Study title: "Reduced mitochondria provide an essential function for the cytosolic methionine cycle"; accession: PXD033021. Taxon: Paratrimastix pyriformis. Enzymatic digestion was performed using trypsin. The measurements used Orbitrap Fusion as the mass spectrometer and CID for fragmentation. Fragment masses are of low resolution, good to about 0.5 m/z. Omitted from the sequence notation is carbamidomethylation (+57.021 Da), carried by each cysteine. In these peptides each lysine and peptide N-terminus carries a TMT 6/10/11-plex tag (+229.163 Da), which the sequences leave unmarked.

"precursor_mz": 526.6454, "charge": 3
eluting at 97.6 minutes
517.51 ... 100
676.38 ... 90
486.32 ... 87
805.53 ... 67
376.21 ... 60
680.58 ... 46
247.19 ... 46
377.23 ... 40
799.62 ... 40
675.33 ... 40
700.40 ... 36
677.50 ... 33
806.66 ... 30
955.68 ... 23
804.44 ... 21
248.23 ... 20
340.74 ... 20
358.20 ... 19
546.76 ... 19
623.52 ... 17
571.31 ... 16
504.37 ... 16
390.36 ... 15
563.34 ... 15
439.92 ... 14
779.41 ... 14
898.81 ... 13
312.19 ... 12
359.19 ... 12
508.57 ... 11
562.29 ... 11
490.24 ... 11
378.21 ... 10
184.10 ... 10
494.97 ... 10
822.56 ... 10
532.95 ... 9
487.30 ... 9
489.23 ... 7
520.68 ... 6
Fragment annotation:
  486.32 y4+
  623.52 y5+ +H
  312.19 y5++
  680.58 y6+ +G
  340.74 y6++
  779.41 y7+ +V
  390.36 y7++
  439.92 y8++ +V
  504.37 y9++ +E
  562.29 y10++ +D
  571.31 b3+ +LLD
  700.40 b4+ +E
  799.62 b5+ +V
  898.81 b6+ +V
  955.68 b7+ +G
  546.76 b8++ +H
  520.68 precursor-H2O+++
  487.30 y4+ isotope
Peptide call: LLDEVVGHPITR, 99%
Modified residues: only the fixed ones
Molecular formula: C68[13C]4H121N18[15N]O20
Monoisotopic mass: 1576.9140 Da
Precursor mass error: +0.2 ppm
Intensity explained: 38%
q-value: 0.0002
Protein: Integral membrane protein (PAPYR_7005, A0ABQ8UE34)
Order taken from the database: L1-L2, P9-R12